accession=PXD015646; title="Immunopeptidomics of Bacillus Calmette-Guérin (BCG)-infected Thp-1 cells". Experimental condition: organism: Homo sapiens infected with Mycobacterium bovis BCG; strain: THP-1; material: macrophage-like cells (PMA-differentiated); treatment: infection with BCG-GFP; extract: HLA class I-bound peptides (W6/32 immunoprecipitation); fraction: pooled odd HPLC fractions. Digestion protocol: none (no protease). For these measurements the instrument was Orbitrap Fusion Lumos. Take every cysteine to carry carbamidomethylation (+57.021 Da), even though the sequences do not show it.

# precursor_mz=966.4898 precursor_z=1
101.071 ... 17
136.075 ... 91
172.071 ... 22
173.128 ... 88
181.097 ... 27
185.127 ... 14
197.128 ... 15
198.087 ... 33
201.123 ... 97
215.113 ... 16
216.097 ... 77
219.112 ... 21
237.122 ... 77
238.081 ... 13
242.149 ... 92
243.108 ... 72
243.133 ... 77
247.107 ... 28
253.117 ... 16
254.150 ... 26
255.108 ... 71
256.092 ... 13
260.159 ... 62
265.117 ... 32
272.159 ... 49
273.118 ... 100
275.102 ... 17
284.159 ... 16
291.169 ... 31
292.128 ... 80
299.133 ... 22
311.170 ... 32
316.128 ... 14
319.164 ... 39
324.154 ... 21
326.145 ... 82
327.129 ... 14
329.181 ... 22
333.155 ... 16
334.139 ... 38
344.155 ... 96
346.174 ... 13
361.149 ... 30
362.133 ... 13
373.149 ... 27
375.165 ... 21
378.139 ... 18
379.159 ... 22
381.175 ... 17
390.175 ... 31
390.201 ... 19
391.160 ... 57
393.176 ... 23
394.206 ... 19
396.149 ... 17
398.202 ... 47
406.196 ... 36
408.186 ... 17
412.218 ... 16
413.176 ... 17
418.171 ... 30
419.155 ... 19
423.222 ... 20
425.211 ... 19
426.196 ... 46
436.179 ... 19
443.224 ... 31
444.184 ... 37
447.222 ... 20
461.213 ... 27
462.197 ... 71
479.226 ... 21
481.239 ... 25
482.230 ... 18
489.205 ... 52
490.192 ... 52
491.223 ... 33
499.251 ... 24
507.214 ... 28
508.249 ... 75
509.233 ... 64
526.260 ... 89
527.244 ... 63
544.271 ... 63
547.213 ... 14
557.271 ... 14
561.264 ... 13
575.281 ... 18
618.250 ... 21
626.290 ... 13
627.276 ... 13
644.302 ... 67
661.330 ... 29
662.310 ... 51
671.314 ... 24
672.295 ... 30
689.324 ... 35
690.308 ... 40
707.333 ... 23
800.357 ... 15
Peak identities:
mz,ion
260.159,y2
423.222,y3
201.123,b2
272.159,b3
329.181,b4
443.224,b5
544.271,b6
707.333,b7
242.149,y2-H2O
311.170,b4-H2O
425.211,b5-H2O
426.196,b5-NH3
526.260,b6-H2O
527.244,b6-NH3
689.324,b7-H2O
690.308,b7-NH3
173.128,a2
243.108,int AGN
255.108,int GNT-H2O
273.118,int GNT
344.155,int AGNT
361.149,int NTY-H2O
375.165,int TYQ-H2O
379.159,int NTY
393.176,int TYQ
436.179,int GNTY
507.214,int NTYQ
101.071,Q immonium
136.075,Y immonium
Suggested sequence: SLAGNTYQL
ID confidence: high, 99%
Close rivals: none
Elemental formula: C42H67N11O15 | Precursor error: +0.7 ppm | Bonds covered: 6 of 8 | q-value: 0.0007